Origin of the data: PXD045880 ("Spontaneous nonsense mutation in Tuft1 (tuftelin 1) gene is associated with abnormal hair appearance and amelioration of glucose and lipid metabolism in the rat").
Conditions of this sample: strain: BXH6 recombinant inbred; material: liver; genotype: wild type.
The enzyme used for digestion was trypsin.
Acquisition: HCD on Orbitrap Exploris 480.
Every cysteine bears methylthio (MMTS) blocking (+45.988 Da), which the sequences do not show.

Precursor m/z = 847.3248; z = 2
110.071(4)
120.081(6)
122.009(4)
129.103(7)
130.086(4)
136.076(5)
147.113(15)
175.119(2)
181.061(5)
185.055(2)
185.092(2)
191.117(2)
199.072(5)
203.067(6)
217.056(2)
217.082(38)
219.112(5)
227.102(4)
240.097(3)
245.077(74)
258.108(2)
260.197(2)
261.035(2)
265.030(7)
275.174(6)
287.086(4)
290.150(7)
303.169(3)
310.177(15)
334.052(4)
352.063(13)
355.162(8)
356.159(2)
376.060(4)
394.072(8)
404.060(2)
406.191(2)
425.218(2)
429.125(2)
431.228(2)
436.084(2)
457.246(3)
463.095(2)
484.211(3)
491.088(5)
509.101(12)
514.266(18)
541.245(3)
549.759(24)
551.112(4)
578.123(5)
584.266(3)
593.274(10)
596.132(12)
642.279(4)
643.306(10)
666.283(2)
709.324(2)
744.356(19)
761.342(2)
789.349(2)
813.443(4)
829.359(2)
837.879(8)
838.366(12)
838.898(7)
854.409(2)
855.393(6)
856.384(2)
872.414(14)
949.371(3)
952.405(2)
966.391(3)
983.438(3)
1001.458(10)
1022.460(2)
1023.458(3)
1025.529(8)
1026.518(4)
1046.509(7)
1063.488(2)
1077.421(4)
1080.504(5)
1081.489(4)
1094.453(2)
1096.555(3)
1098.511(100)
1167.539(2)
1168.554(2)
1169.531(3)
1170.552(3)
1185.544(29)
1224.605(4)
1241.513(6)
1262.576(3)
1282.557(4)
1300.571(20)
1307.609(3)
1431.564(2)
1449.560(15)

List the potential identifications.
DECDSPEQTEGFYK
How sure: high
Not ruled out: none

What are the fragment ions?
1098.511 (y9) | 245.077 (b2) | 217.082 (a2) | 1185.544 (y10) | 549.759 (y9^2+) | 1300.571 (y11) | 744.356 (y6) | 514.266 (y4) | 1449.560 (y12) | 310.177 (y2) | 147.113 (y1) | 872.414 (y7) | 352.063 (int. CDS) | 596.132 (b5) | 509.101 (b4) | 643.306 (y5) | 593.274 (y10^2+) | 1001.458 (y8) | 394.072 (b3) | 355.162 (int. PEQ) | 129.103 (y1-H2O) | 265.030 (int. CD) | 120.081 (immonium F) | 203.067 (int. DS) | 855.393 (y7-NH3) | 136.076 (immonium Y) | 491.088 (b4-H2O) | 1080.504 (y9-H2O) | 578.123 (b5-H2O) | 642.279 (y11-NH3^2+) | 130.086 (y1-NH3) | 1081.489 (y9-NH3) | 227.102 (int. PE) | 376.060 (b3-H2O) | 1282.557 (y11-H2O) | 334.052 (int. CDS-H2O) | 584.266 (y10-H2O^2+) | 541.245 (y9-NH3^2+) | 457.246 (y3) | 983.438 (y8-H2O) | 240.097 (int. EQ-H2O) | 185.055 (int. DS-H2O) | 1431.564 (y12-H2O) | 258.108 (int. EQ) | 854.409 (y7-H2O) | 1167.539 (y10-H2O) | 185.092 (int. SP)

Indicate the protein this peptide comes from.
Ribosomal L1 domain-containing protein 1 (Rsl1d1, Q7TQ86), residues 71 to 84.

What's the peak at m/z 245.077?
The ion observed at m/z 245.077 is b2. It represents the first 2 residues (DE), charge 1+.

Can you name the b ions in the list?
b2, b3, b4 and b5.

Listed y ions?
y1, y2, y3, y4, y5, y6, y7, y8, y9, y10, y11 and y12.